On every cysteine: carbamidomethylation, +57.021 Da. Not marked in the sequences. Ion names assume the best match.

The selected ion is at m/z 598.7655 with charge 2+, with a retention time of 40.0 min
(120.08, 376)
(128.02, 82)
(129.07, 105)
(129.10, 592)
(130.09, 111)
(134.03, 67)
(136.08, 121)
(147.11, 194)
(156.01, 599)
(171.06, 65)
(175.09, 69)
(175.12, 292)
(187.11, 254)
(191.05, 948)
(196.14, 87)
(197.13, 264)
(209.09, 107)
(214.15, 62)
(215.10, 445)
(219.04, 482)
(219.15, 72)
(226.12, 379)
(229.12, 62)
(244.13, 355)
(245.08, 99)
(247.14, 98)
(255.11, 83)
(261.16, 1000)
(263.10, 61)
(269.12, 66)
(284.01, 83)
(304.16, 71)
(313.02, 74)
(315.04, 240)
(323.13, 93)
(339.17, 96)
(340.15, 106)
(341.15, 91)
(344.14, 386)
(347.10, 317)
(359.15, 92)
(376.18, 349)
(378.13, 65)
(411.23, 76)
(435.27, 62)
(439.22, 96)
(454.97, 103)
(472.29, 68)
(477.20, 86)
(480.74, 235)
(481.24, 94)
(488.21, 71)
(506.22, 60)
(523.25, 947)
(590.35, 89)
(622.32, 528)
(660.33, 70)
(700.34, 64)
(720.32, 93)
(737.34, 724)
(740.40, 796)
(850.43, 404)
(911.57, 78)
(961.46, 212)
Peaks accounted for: 261.16 = y2, 523.25 = y4, 737.34 = y6, 129.10 = y1-H2O, 622.32 = y5, 215.10 = internal DV, 850.43 = y7, 120.08 = F immonium, 244.13 = y2-NH3, 376.18 = y3, 347.10 = b3, 187.11 = internal DV-CO, 961.46 = y8-H2O, 147.11 = y1, 130.09 = y1-NH3, 247.14 = internal VF, 720.32 = y6-NH3, 359.15 = y3-NH3, 477.20 = internal DVFD, 219.15 = internal VF-CO, 229.12 = internal LD, 263.10 = internal FD, 506.22 = y4-NH3
Peptide call: GCQ[+0.9840]LDVFDNK
Match confidence: high
Modified residues: deamidation on Q3
Molecular formula: C50H77N13O19S
Calculated monoisotopic mass: 1195.5179 Da
Precursor error: -1.2 ppm
Intensity explained: 51%
From protein: Putative ankyrin repeat domain-containing protein 26-like protein (ANKRD26P1, Q6NSI1)
Precursor neutral mass: 1195.516 Da
Residues the ladder does not order: G1-Q3

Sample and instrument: The sample was taken from Homo sapiens. Digest: trypsin. Peptide fragmentation: HCD.